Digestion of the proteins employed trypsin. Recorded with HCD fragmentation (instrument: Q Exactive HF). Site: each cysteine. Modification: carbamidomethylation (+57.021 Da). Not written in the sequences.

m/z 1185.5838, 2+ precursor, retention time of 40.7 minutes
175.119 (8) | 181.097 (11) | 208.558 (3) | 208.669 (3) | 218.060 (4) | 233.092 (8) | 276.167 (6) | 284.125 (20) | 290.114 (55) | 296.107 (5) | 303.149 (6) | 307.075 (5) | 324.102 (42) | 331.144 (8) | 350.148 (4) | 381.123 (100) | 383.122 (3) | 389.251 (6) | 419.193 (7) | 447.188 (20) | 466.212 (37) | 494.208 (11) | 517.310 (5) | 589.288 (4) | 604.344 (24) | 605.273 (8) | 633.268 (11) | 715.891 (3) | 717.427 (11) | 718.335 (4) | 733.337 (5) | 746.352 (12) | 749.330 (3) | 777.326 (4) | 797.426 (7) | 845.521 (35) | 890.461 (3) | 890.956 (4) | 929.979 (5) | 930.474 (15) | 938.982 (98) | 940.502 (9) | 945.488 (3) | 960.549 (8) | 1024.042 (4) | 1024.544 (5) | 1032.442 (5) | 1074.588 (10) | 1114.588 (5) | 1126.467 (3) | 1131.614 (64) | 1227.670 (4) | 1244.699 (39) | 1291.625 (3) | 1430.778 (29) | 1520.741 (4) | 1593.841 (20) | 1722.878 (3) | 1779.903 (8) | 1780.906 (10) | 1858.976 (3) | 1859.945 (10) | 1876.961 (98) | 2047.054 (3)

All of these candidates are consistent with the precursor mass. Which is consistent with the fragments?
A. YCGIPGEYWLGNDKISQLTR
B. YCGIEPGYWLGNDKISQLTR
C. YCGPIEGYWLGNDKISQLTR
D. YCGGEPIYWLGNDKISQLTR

Choice A, YCGIPGEYWLGNDKISQLTR.

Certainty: very high, 99%
What each peak is: y(1) at 175.119, y(2) at 276.167, y(3) at 389.251, y(4) at 517.310, y(5) at 604.344, y(6) at 717.427, y(7) at 845.521, y(8) at 960.549, y(9) at 1074.588, y(10) at 1131.614, y(11) at 1244.699, y(12) at 1430.778, y(12)(2+) at 715.891, y(13) at 1593.841, y(13)(2+) at 797.426, y(14) at 1722.878, y(15) at 1779.903, y(15)(2+) at 890.461, y(16) at 1876.961, y(16)(2+) at 938.982, y(18) at 2047.054, y(18)(2+) at 1024.042, b(2) at 324.102, b(3) at 381.123, b(4) at 494.208, b(7) at 777.326, b(9) at 1126.467, y(10)-NH3 at 1114.588, y(11)-NH3 at 1227.670, y(16)-NH3 at 1859.945, y(16)-H2O(2+) at 929.979, y(16)-NH3(2+) at 930.474, a(2) at 296.107, a(4) at 466.212, a(7) at 749.330, internal CG at 218.060, internal PGE at 284.125, internal CGI at 331.144, internal YW at 350.148, internal PGEY at 447.188, internal PGEYW at 633.268, internal PGEYWL at 746.352, y(15)(2+) 13C at 890.956, y(18)(2+) 13C at 1024.544, y(15) 13C at 1780.906